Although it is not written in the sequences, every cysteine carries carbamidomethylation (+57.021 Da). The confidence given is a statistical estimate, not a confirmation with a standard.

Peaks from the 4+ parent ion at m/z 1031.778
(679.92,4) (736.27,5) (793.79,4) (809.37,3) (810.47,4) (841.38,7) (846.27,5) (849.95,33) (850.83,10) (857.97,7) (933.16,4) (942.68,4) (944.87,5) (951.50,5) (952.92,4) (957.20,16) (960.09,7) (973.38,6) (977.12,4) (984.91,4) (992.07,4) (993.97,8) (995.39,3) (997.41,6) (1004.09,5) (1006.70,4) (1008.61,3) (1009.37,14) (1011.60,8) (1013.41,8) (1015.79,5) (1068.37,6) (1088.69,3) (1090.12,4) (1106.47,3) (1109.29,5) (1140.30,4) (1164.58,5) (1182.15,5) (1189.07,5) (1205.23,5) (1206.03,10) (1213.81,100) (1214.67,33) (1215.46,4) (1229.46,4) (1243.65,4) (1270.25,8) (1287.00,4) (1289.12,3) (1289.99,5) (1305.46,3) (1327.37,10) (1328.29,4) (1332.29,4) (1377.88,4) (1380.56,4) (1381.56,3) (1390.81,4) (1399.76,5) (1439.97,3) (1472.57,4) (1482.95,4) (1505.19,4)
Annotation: y21++ (1213.81), y23++ (1327.37), b11 (1229.46), b15++ (849.95)
Likeliest peptide: HLEGMSDQAIM[+15.9949]ELNLPTGIPIVYELDQNLKPTKPM[+15.9949]R
Estimated confidence: low
Other candidates: HLEGM[+15.9949]SDQAIMELNLPTGIPIVYELDQNLKPTKPM[+15.9949]R (low)

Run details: Digestion protease: trypsin. Note that fragmentation was by CID. Fragment m/z values are accurate only to about 0.5.